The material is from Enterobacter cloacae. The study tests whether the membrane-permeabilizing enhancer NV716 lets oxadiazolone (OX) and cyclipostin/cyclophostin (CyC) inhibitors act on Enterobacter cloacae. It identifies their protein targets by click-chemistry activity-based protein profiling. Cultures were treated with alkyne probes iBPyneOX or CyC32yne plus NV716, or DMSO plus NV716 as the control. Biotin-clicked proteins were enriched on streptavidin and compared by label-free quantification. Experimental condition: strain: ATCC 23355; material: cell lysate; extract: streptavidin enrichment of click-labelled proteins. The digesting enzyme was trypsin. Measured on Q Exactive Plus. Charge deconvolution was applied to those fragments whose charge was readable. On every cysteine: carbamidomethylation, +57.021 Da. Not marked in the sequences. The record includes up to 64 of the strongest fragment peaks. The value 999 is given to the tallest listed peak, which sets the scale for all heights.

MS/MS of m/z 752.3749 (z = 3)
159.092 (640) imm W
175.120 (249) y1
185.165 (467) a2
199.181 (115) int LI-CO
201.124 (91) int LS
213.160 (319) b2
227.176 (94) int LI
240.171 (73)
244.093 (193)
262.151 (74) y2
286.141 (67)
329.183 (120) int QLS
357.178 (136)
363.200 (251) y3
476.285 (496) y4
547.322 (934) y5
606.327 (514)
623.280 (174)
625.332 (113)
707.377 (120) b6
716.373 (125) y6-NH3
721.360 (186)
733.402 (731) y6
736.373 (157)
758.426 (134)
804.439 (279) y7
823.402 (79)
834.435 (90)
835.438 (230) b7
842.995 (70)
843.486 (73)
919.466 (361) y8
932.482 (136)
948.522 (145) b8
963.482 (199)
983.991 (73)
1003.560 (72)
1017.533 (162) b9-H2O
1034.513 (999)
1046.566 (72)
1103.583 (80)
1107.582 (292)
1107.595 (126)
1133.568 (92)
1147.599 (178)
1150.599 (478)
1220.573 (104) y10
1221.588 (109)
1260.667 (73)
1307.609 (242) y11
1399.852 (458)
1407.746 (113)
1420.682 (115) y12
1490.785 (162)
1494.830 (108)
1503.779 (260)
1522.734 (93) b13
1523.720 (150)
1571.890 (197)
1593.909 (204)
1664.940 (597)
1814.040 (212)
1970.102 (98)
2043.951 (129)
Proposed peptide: VLIDEHQLSWDDAWAITSR
Conf.: 99%
Elemental formula: C101H151N27O32
Monoisotopic mass: 2254.1018 Da
Share of listed intensity explained: 46%
Cleavages seen: 13 of 18
Measured neutral mass: 2254.103 Da
Order not fixed by the main ion series: V1-L2, I3-H6, W10-D11